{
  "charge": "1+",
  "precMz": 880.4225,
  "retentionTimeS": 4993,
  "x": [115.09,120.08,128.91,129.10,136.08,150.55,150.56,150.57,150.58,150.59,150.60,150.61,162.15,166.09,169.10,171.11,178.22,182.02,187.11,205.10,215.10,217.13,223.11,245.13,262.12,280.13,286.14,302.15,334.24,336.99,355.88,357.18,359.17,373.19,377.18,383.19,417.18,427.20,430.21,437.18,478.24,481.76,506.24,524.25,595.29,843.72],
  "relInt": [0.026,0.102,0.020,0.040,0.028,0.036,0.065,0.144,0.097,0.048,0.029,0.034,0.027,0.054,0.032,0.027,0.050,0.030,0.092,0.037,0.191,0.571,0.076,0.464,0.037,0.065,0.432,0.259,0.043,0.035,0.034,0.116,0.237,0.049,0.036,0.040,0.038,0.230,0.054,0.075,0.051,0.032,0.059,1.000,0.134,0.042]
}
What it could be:
1. DVAAPFGGF, high
Modified residues: none; Precursor error: +2.9 ppm; Backbone bonds with an ion: 7 of 8; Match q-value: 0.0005; Protein match: Cytosolic 10-formyltetrahydrofolate dehydrogenase (ALDH1L1, O75891); Location: 867-875
Peak identities:
mz,ion
166.09,y1
223.11,y2
280.13,y3
427.20,y4
524.25,y5
595.29,y6
215.10,b2
286.14,b3
357.18,b4
205.10,y2-H2O
262.12,y3-H2O
187.11,a2
169.10,internal AP
171.11,internal VA
217.13,internal PF-CO
245.13,internal PF
302.15,internal PFG
359.17,internal PFGG
373.19,internal APFG
120.08,imm(F)

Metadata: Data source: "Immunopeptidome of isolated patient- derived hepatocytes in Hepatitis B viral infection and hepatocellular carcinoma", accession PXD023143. In terms of species, the sample is from Homo sapiens. Recorded for this sample: extract: HLA-I bound peptides (immunoprecipitation). The spectra come from peptides that were not subjected to protease digestion. Note that the data were acquired on Orbitrap Fusion Lumos with HCD fragmentation.